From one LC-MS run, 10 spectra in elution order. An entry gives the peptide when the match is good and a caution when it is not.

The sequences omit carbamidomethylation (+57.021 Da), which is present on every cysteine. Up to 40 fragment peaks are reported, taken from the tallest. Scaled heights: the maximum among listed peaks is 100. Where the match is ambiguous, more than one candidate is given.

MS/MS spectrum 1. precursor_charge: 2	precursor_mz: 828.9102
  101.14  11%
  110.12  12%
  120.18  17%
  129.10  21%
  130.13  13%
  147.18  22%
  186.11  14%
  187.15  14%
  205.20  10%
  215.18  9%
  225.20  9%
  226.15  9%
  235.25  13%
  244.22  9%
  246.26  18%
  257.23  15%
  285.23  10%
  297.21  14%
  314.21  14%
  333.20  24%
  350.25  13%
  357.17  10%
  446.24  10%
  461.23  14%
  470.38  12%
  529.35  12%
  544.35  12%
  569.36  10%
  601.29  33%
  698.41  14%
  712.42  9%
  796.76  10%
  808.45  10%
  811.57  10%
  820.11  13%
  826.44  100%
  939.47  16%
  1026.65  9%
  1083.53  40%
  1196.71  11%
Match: FGQQLGSLPQGYD[Dehydrated]HK, probability 0.85
Chemical formula: C75H109N21O22
Matched intensity: 57%
Backbone bonds with an ion: 10 of 14
Peak assignments:
  101.14  11% [none]
  110.12  12% [immonium H]
  120.18  17% [none]
  129.10  21% [y1-H2O]
  130.13  13% [none]
  147.18  22% [y1]
  186.11  14% [none]
  187.15  14% [none]
  205.20  10% [b2]
  215.18  9% [none]
  225.20  9% [none]
  226.15  9% [none]
  235.25  13% [none]
  244.22  9% [none]
  246.26  18% [none]
  257.23  15% [none]
  285.23  10% [none]
  297.21  14% [none]
  314.21  14% [none]
  333.20  24% [b3]
  350.25  13% [none]
  357.17  10% [none]
  446.24  10% [none]
  461.23  14% [b4]
  470.38  12% [y8++]
  529.35  12% [none]
  544.35  12% [y4]
  569.36  10% [none]
  601.29  33% [y5]
  698.41  14% [none]
  712.42  9% [y6-NH3]
  796.76  10% [none]
  808.45  10% [y7-H2O]
  811.57  10% [none]
  820.11  13% [precursor-H2O++]
  826.44  100% [y7]
  939.47  16% [y8]
  1026.65  9% [y9]
  1083.53  40% [y10]
  1196.71  11% [y11]

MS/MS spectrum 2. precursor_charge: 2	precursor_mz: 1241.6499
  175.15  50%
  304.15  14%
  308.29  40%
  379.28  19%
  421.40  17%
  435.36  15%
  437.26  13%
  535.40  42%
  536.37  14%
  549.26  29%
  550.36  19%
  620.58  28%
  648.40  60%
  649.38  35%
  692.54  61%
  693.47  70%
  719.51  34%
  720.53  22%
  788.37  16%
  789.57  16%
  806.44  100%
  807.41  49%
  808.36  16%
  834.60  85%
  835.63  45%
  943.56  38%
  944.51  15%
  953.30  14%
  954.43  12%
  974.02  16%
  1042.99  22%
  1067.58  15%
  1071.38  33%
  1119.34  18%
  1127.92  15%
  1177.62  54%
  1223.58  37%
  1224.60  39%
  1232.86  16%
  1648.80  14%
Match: KVIGHLAN[Deamidated]GNLEYKHPYLEER with an M+1 precursor, probability 0.85
Chemical formula: C112H173N31O33
Matched intensity: 54%
Backbone bonds with an ion: 11 of 20
Peak assignments:
  175.15  50% [y1]
  304.15  14% [y2]
  308.29  40% [none]
  379.28  19% [none]
  421.40  17% [none]
  435.36  15% [none]
  437.26  13% [none]
  535.40  42% [b5]
  536.37  14% [b5 isotope]
  549.26  29% [none]
  550.36  19% [none]
  620.58  28% [a6]
  648.40  60% [b6]
  649.38  35% [none]
  692.54  61% [none]
  693.47  70% [none]
  719.51  34% [b7]
  720.53  22% [none]
  788.37  16% [y6-H2O]
  789.57  16% [none]
  806.44  100% [y6]
  807.41  49% [y6 isotope]
  808.36  16% [none]
  834.60  85% [b8]
  835.63  45% [b8 isotope]
  943.56  38% [y7]
  944.51  15% [y7 isotope]
  953.30  14% [none]
  954.43  12% [none]
  974.02  16% [y16++]
  1042.99  22% [y17++]
  1067.58  15% [none]
  1071.38  33% [y18++]
  1119.34  18% [none]
  1127.92  15% [y19++]
  1177.62  54% [none]
  1223.58  37% [none]
  1224.60  39% [none]
  1232.86  16% [none]
  1648.80  14% [none]

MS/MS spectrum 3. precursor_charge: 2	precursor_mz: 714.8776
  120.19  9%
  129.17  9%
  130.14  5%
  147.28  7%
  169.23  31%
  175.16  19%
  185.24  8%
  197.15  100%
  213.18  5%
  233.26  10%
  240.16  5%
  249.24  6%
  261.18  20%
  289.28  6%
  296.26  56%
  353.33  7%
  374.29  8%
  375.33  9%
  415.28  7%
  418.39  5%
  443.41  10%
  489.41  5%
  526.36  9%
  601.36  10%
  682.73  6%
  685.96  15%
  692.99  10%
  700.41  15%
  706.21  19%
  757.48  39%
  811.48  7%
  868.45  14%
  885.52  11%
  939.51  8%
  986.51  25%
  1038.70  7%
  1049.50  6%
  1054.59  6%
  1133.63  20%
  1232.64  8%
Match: [Delta:H(2)C(2)]-VAVFTQGPNAEAAK, probability 0.85
Matched intensity: 70%
Backbone bonds with an ion: 10 of 13
Peak assignments:
  120.19  9% [immonium F]
  129.17  9% [y1-H2O]
  130.14  5% [none]
  147.28  7% [y1]
  169.23  31% [a2]
  175.16  19% [none]
  185.24  8% [none]
  197.15  100% [b2]
  213.18  5% [none]
  233.26  10% [none]
  240.16  5% [none]
  249.24  6% [none]
  261.18  20% [none]
  289.28  6% [y3]
  296.26  56% [b3]
  353.33  7% [none]
  374.29  8% [none]
  375.33  9% [none]
  415.28  7% [a4]
  418.39  5% [y4]
  443.41  10% [b4 or y9++]
  489.41  5% [y5]
  526.36  9% [b5-H2O]
  601.36  10% [none]
  682.73  6% [none]
  685.96  15% [none]
  692.99  10% [none]
  700.41  15% [y7]
  706.21  19% [precursor-H2O++]
  757.48  39% [y8]
  811.48  7% [none]
  868.45  14% [y9-NH3]
  885.52  11% [y9]
  939.51  8% [none]
  986.51  25% [y10]
  1038.70  7% [none]
  1049.50  6% [none]
  1054.59  6% [none]
  1133.63  20% [y11]
  1232.64  8% [y12]

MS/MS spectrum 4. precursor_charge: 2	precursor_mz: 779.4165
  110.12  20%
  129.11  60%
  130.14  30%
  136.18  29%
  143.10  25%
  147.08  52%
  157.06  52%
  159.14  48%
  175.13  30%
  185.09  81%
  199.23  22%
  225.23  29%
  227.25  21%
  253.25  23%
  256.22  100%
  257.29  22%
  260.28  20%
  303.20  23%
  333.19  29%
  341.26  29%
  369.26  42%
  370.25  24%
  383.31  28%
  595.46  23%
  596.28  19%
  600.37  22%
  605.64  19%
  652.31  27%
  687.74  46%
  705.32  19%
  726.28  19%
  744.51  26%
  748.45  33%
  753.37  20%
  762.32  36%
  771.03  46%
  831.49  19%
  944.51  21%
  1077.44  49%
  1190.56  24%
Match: ALALLNEKGEN[Deamidated]AWK, probability 0.60; or ALALLN[Deamidated]EKGENAWK, probability 0.15
The site of the modification is ambiguous.
Peak assignments, taking the likeliest candidate:
  110.12  20% [none]
  129.11  60% [y1-H2O]
  130.14  30% [none]
  136.18  29% [none]
  143.10  25% [none]
  147.08  52% [y1]
  157.06  52% [a2]
  159.14  48% [immonium W]
  175.13  30% [none]
  185.09  81% [b2]
  199.23  22% [none]
  225.23  29% [none]
  227.25  21% [none]
  253.25  23% [none]
  256.22  100% [b3]
  257.29  22% [none]
  260.28  20% [none]
  303.20  23% [none]
  333.19  29% [y2]
  341.26  29% [a4]
  369.26  42% [b4]
  370.25  24% [none]
  383.31  28% [none]
  595.46  23% [y10++]
  596.28  19% [none]
  600.37  22% [none]
  605.64  19% [none]
  652.31  27% [y11++]
  687.74  46% [y12++]
  705.32  19% [y6]
  726.28  19% [none]
  744.51  26% [none]
  748.45  33% [none]
  753.37  20% [none]
  762.32  36% [none]
  771.03  46% [none]
  831.49  19% [none]
  944.51  21% [y8-H2O]
  1077.44  49% [none]
  1190.56  24% [none]

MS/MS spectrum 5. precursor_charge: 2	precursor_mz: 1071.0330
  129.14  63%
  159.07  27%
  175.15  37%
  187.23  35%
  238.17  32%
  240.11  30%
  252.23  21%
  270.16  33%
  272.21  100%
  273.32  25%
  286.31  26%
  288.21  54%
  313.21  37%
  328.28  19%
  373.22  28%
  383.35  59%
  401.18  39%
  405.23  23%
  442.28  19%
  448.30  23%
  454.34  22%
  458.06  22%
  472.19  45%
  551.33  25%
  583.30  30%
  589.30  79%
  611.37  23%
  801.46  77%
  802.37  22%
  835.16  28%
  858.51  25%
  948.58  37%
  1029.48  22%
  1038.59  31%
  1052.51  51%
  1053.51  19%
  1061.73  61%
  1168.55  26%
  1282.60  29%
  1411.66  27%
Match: SVTLAEKENGYFPDAITER with an M+1 precursor, probability 0.99
Chemical formula: C94H146N24O33
Matched intensity: 60%
Backbone bonds with an ion: 13 of 18
Peak assignments:
  129.14  63% [none]
  159.07  27% [a2]
  175.15  37% [y1]
  187.23  35% [b2]
  238.17  32% [none]
  240.11  30% [none]
  252.23  21% [none]
  270.16  33% [b3-H2O]
  272.21  100% [none]
  273.32  25% [none]
  286.31  26% [none]
  288.21  54% [b3]
  313.21  37% [none]
  328.28  19% [none]
  373.22  28% [a4]
  383.35  59% [b4-H2O]
  401.18  39% [b4]
  405.23  23% [y3]
  442.28  19% [none]
  448.30  23% [none]
  454.34  22% [b5-H2O]
  458.06  22% [none]
  472.19  45% [b5]
  551.33  25% [none]
  583.30  30% [b6-H2O]
  589.30  79% [y5]
  611.37  23% [none]
  801.46  77% [y7]
  802.37  22% [y7 isotope]
  835.16  28% [y14++]
  858.51  25% [b8]
  948.58  37% [y8]
  1029.48  22% [b10]
  1038.59  31% [none]
  1052.51  51% [none]
  1053.51  19% [none]
  1061.73  61% [precursor-H2O++]
  1168.55  26% [y10]
  1282.60  29% [y11]
  1411.66  27% [y12]

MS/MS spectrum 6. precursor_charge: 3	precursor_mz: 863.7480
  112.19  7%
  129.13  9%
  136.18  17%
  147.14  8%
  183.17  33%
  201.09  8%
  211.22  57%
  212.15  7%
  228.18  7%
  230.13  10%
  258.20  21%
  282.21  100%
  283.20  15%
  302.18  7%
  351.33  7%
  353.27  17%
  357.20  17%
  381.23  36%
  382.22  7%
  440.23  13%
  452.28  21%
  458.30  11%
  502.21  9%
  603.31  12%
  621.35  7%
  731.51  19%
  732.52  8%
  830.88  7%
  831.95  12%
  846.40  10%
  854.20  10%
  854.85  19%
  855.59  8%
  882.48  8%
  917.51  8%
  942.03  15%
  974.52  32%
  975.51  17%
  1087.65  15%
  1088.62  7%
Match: [Delta:H(2)C(2)]-IAAVAEDGEPCVTYIGADGAGHYVK, probability 0.90
Matched intensity: 73%
Backbone bonds with an ion: 12 of 24
Peak assignments:
  112.19  7% [a1]
  129.13  9% [y1-H2O]
  136.18  17% [immonium Y]
  147.14  8% [y1]
  183.17  33% [a2]
  201.09  8% [none]
  211.22  57% [b2]
  212.15  7% [none]
  228.18  7% [y2-H2O]
  230.13  10% [none]
  258.20  21% [none]
  282.21  100% [b3]
  283.20  15% [none]
  302.18  7% [y5++]
  351.33  7% [none]
  353.27  17% [a4]
  357.20  17% [none]
  381.23  36% [b4]
  382.22  7% [b4 isotope]
  440.23  13% [none]
  452.28  21% [b5]
  458.30  11% [none]
  502.21  9% [none]
  603.31  12% [y5]
  621.35  7% [none]
  731.51  19% [y7]
  732.52  8% [y7 isotope]
  830.88  7% [none]
  831.95  12% [none]
  846.40  10% [y8]
  854.20  10% [none]
  854.85  19% [y16++]
  855.59  8% [none]
  882.48  8% [b9]
  917.51  8% [y9]
  942.03  15% [none]
  974.52  32% [y10]
  975.51  17% [y10 isotope]
  1087.65  15% [y11]
  1088.62  7% [y11 isotope]

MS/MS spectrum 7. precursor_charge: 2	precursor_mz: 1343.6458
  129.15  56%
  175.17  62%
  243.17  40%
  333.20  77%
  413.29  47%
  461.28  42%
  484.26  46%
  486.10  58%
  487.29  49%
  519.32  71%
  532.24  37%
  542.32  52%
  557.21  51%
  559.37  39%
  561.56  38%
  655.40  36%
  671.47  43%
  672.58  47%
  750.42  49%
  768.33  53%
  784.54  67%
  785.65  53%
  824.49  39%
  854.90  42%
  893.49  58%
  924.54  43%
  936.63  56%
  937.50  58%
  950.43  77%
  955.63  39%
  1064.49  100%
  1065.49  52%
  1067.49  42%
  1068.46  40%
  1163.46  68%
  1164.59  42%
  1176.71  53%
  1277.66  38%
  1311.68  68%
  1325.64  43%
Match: IEKDWYTLM[Oxidation]NVIVNGSASEADSAR with an M+1 precursor, probability 0.75; or IEKDWYTLM[Oxidation]NVIVN[Deamidated]GSASEADSAR, probability 0.10
Deamidation and a 13C precursor both add about 1 Da.
Peak assignments, taking the likeliest candidate:
  129.15  56% [none]
  175.17  62% [y1]
  243.17  40% [b2]
  333.20  77% [y3]
  413.29  47% [none]
  461.28  42% [none]
  484.26  46% [none]
  486.10  58% [none]
  487.29  49% [none]
  519.32  71% [y5]
  532.24  37% [none]
  542.32  52% [none]
  557.21  51% [none]
  559.37  39% [none]
  561.56  38% [none]
  655.40  36% [none]
  671.47  43% [none]
  672.58  47% [none]
  750.42  49% [none]
  768.33  53% [none]
  784.54  67% [none]
  785.65  53% [none]
  824.49  39% [none]
  854.90  42% [none]
  893.49  58% [y9]
  924.54  43% [none]
  936.63  56% [b7]
  937.50  58% [none]
  950.43  77% [y10]
  955.63  39% [none]
  1064.49  100% [y11]
  1065.49  52% [y11 isotope]
  1067.49  42% [none]
  1068.46  40% [none]
  1163.46  68% [y12]
  1164.59  42% [y12 isotope]
  1176.71  53% [none]
  1277.66  38% [none]
  1311.68  68% [none]
  1325.64  43% [none]

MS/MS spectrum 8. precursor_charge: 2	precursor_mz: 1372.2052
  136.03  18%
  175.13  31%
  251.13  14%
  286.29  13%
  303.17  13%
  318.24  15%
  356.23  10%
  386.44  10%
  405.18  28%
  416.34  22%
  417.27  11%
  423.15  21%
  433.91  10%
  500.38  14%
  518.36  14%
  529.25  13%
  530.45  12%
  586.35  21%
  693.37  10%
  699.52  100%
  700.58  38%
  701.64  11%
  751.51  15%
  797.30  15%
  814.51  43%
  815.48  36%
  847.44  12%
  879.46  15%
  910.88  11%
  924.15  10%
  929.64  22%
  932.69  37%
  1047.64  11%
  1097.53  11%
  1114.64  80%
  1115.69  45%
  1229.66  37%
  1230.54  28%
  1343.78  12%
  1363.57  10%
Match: ATYSINNDGITLHLN[Deamidated]GKDDLGLIQR with an M+1 precursor, probability 0.90
Chemical formula: C118H192N34O41
Matched intensity: 74%
Backbone bonds with an ion: 13 of 24
Peak assignments:
  136.03  18% [immonium Y]
  175.13  31% [y1]
  251.13  14% [none]
  286.29  13% [none]
  303.17  13% [y2]
  318.24  15% [b3-H2O]
  356.23  10% [none]
  386.44  10% [none]
  405.18  28% [b4-H2O]
  416.34  22% [y3]
  417.27  11% [none]
  423.15  21% [b4]
  433.91  10% [none]
  500.38  14% [none]
  518.36  14% [b5-H2O]
  529.25  13% [y4]
  530.45  12% [none]
  586.35  21% [y5]
  693.37  10% [none]
  699.52  100% [y6]
  700.58  38% [y6 isotope]
  701.64  11% [none]
  751.51  15% [none]
  797.30  15% [none]
  814.51  43% [y7]
  815.48  36% [none]
  847.44  12% [y15++]
  879.46  15% [b8]
  910.88  11% [none]
  924.15  10% [none]
  929.64  22% [y8]
  932.69  37% [y17++]
  1047.64  11% [none]
  1097.53  11% [y10-NH3]
  1114.64  80% [y10]
  1115.69  45% [y10 isotope]
  1229.66  37% [y11]
  1230.54  28% [y11 isotope]
  1343.78  12% [none]
  1363.57  10% [none]

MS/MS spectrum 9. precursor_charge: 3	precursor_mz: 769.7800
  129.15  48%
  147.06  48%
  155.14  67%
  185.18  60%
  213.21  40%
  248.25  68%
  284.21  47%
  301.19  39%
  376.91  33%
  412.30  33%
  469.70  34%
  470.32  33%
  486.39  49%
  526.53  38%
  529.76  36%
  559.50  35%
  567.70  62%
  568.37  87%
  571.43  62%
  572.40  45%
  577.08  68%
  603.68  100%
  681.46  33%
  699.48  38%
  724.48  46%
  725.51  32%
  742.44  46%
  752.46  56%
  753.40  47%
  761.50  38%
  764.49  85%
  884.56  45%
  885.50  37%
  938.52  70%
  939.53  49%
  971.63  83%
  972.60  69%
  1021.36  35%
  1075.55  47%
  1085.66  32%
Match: [Delta:H(2)C(2)]-KLLDNAAADLTAISGQKPLITK, probability 0.65
Peak assignments:
  129.15  48% [y1-H2O]
  147.06  48% [y1]
  155.14  67% [b1]
  185.18  60% [none]
  213.21  40% [none]
  248.25  68% [y2]
  284.21  47% [none]
  301.19  39% [none]
  376.91  33% [b7++]
  412.30  33% [b8++]
  469.70  34% [none]
  470.32  33% [none]
  486.39  49% [none]
  526.53  38% [b10++]
  529.76  36% [none]
  559.50  35% [none]
  567.70  62% [none]
  568.37  87% [none]
  571.43  62% [y5]
  572.40  45% [none]
  577.08  68% [b11++]
  603.68  100% [none]
  681.46  33% [b6]
  699.48  38% [y6]
  724.48  46% [none]
  725.51  32% [none]
  742.44  46% [none]
  752.46  56% [b7]
  753.40  47% [none]
  761.50  38% [none]
  764.49  85% [none]
  884.56  45% [y8]
  885.50  37% [none]
  938.52  70% [b9]
  939.53  49% [b9 isotope]
  971.63  83% [y9]
  972.60  69% [none]
  1021.36  35% [none]
  1075.55  47% [none]
  1085.66  32% [none]

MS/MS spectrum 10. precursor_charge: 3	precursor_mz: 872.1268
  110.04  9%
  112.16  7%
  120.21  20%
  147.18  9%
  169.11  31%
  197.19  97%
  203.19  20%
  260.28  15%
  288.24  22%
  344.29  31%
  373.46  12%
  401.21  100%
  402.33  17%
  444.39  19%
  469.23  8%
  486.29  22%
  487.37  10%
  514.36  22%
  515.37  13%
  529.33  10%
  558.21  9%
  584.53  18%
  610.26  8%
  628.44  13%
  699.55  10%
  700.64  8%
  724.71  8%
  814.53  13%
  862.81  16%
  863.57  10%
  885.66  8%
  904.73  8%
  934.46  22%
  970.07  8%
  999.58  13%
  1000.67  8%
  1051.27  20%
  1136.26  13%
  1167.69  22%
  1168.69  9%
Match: [Delta:H(2)C(2)]-LGFGIYNVHTGFDPANADALAALLK, probability 0.90
Matched intensity: 77%
Backbone bonds with an ion: 16 of 24
Peak assignments:
  110.04  9% [immonium H]
  112.16  7% [a1]
  120.21  20% [immonium F]
  147.18  9% [y1]
  169.11  31% [a2]
  197.19  97% [b2]
  203.19  20% [none]
  260.28  15% [y2]
  288.24  22% [none]
  344.29  31% [b3]
  373.46  12% [y3]
  401.21  100% [b4]
  402.33  17% [b4 isotope]
  444.39  19% [y4]
  469.23  8% [none]
  486.29  22% [none]
  487.37  10% [none]
  514.36  22% [b5]
  515.37  13% [y5]
  529.33  10% [none]
  558.21  9% [none]
  584.53  18% [y12++]
  610.26  8% [none]
  628.44  13% [y6]
  699.55  10% [y7]
  700.64  8% [none]
  724.71  8% [b13++]
  814.53  13% [y8]
  862.81  16% [y17++]
  863.57  10% [none]
  885.66  8% [y9]
  904.73  8% [none]
  934.46  22% [none]
  970.07  8% [none]
  999.58  13% [y10]
  1000.67  8% [y10 isotope]
  1051.27  20% [y20++]
  1136.26  13% [y22++]
  1167.69  22% [y12 or b11-H2O]
  1168.69  9% [none]

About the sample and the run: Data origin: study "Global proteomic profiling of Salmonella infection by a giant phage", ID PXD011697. In terms of species, the sample is from Salmonella phage SPN3US. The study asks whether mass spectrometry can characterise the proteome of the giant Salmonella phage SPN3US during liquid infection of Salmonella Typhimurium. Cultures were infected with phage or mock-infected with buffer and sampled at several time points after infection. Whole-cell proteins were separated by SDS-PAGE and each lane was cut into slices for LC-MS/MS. The sample: material: cells; medium: M9CA medium with glucose. Digest: trypsin. Instrument | Orbitrap Fusion Lumos. Fragments were measured at unit resolution, so match them within 0.5 m/z.